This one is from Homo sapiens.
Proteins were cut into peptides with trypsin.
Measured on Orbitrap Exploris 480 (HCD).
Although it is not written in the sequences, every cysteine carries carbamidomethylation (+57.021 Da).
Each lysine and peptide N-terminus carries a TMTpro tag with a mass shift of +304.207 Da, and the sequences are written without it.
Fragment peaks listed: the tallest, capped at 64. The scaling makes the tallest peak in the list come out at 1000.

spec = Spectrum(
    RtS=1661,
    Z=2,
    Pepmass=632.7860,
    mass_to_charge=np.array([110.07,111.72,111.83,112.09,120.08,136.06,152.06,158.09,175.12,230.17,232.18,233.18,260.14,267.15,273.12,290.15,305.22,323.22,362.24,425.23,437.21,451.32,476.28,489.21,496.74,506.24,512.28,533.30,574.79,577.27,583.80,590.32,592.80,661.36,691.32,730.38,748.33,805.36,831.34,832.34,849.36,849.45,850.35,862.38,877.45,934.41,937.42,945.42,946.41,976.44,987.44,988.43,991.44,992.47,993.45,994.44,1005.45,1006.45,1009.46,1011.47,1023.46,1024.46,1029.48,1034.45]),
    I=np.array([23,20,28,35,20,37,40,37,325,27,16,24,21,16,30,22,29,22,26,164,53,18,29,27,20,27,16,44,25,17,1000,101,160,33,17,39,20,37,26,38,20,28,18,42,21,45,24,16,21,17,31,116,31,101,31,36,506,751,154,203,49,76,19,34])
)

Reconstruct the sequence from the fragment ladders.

Precursor at m/z 632.7860 and 2+, hence neutral mass 1263.557 Da.

From a start of water plus a proton (19.018), the y ions read from the C-terminal end:
y1 175.12: +156.10 = R
y2 290.15: +115.03 = D
y3 437.21: +147.06 = F
Difference between MH+ and the last y ion: 827.35 = an unread stretch

The b ions, taken from the N-terminus, build up from a proton (1.007):
b1 362.24: +361.23 = G with the terminal +304.21
b 476.28: +114.04 = tentatively N, or G + G
b 533.30: +57.02 = G
b 590.32: +57.02 = G
b 661.36: +71.04 = A

Joining the ladders at b 661.36 and y 437.21: 167.00 = S(+79.97)

These steps get as far as G<114.04>GGAS[Phospho]FDR, leaving the gaps open.

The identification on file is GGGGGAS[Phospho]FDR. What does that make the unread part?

114.04: GG, 114.043 by calculation
The peptide's calculated mass is 1263.557 Da.

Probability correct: 99%
Explained peaks:
m/z 175.12: y1
m/z 290.15: y2
m/z 437.21: y3
m/z 362.24: b1
m/z 476.28: b3
m/z 533.30: b4
m/z 590.32: b5
m/z 661.36: b6
m/z 158.09: y1-NH3
m/z 273.12: y2-NH3
m/z 506.24: y4-H3PO4
m/z 577.27: y5-H3PO4
m/z 691.32: y7-H3PO4
m/z 748.33: y8-H3PO4
m/z 805.36: y9-H3PO4
m/z 730.38: b7-H3PO4
m/z 877.45: b8-H3PO4
m/z 992.47: b9-H3PO4
m/z 583.80: p-H3PO4^2
m/z 112.09: imm R-NH3
m/z 120.08: imm F
m/z 305.22: tag ion